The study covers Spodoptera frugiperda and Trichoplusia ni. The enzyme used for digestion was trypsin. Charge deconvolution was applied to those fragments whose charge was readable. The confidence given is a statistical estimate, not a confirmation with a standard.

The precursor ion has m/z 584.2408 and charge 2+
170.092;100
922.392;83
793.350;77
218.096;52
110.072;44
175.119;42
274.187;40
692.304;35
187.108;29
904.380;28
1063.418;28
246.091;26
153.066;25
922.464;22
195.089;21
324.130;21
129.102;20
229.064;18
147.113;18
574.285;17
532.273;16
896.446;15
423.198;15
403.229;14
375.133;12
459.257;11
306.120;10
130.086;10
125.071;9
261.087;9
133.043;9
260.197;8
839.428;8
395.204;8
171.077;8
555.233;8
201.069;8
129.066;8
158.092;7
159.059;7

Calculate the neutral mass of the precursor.
Result 1166.467 Da; calc: (m/z − 1.00728) × 2.

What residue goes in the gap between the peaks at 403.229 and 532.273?
gap=129.044; residue=glutamate (E); residue mass=129.043

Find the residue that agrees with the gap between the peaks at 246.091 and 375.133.
The observed gap, 129.042, agrees with the residue mass of glutamate (E), 129.043.

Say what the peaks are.
175.119 (y1), 274.187 (y2), 403.229 (y3), 532.273 (y4), 692.304 (y5), 793.350 (y6), 922.392 (y7), 246.091 (b2), 375.133 (b3), 158.092 (y1-17), 904.380 (y7-18), 229.064 (b2-17), 218.096 (a2), 133.043 (imm C(cam))

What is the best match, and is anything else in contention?
NMETC[Carbamidomethyl]EEVR (firm, 99%)

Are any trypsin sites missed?
Missed sites: 0.

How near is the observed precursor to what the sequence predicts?
The m/z calculates to 584.2421, so the error is -2.2 ppm.

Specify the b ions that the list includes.
b2 and b3.